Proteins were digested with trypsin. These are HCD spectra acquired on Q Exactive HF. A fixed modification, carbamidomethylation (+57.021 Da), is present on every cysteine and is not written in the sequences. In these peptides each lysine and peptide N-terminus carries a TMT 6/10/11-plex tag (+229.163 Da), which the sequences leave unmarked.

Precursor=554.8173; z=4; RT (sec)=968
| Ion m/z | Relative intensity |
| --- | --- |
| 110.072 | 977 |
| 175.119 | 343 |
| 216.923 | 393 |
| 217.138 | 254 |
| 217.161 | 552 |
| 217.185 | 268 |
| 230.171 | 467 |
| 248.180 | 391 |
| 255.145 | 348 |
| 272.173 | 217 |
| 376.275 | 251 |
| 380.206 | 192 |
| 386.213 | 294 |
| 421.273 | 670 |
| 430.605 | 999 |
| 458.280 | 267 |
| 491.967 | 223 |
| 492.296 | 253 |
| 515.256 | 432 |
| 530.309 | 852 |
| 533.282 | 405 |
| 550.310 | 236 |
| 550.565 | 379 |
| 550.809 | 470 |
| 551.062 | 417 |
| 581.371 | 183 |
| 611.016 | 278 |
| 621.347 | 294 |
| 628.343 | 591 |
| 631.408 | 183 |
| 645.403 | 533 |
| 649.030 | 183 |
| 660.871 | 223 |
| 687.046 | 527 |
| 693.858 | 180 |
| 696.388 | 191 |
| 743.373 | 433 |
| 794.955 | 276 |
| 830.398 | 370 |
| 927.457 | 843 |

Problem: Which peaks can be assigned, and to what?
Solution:
175.119  y(1)
230.171  cleaved tag
255.145  y(2)-NH3
272.173  y(2)
386.213  y(3)
430.605  b(5) 3+
491.967  b(7) 3+
515.256  y(4)
530.309  b(8) 3+
550.310  p-H2O 4+
550.565  p-NH3 4+
581.371  b(4) 2+
611.016  b(10) 3+
628.343  y(5)
645.403  b(5) 2+
649.030  b(11) 3+
743.373  y(6)
794.955  b(8) 2+
830.398  y(7)
927.457  y(8)

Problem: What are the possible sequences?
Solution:
1. KKGCQPSDIENPR (0.99)

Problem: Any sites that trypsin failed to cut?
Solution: 2, namely after K1 and K2.

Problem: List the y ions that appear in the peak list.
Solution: y1, y2, y3, y4, y5, y6, y7 and y8.

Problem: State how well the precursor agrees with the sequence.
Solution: Taking 554.8161 as the calculated m/z, the error equals +2.2 ppm.